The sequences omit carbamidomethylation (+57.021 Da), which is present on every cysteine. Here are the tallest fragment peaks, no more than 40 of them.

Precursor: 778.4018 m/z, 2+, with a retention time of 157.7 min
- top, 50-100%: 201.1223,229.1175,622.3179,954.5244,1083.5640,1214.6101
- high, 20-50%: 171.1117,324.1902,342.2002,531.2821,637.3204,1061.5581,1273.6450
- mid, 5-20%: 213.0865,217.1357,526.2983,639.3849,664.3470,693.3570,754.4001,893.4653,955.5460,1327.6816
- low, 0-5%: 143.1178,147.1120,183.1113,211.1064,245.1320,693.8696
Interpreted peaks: 147.1120 [y1] | 526.2983 [y4] | 639.3849 [y5] | 754.4001 [y6] | 954.5244 [y8] | 1083.5640 [y9] | 1214.6101 [y10] | 1327.6816 [y11] | 664.3470 [y11++] | 229.1175 [b2] | 342.2002 [b3] | 211.1064 [b2-H2O] | 324.1902 [b3-H2O] | 201.1223 [a2] | 217.1357 [int(LM-CO)] | 245.1320 [int(LM)]
Candidates, best first: {"EVLMESIDIHELK": 0.99}
Mods: none
Chemical formula: C68H114N16O23S
Calculated monoisotopic mass: 1554.7963 Da
Precursor error: -4.7 ppm
Share of listed intensity explained: 65%
Cleavages seen: 8 of 12
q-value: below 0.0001
Protein: Fumarate hydratase class I (PP_0897, Q88PF3)
Location: 207-219
Precursor neutral mass: 1554.789 Da
Probably mixed in: AVLPDPASLAPGYTGK, charge 2, m/z 778.92; its peaks: 171.1117 [b2] | 622.3179 [y6] | 693.3570 [y7] | 893.4653 [y9] | 1061.5581 [y11] | 1273.6450 [y13]

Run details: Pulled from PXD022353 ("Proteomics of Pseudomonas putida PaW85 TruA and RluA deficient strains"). Species: Pseudomonas putida KT2440. Sample details: strain: PaW85 (KT2440 isogenic); material: whole cells; genotype: truA deletion; medium: M9 glucose + casamino acids; time: mid-log phase. Digestion protease: trypsin. Spectra were acquired on LTQ Orbitrap XL.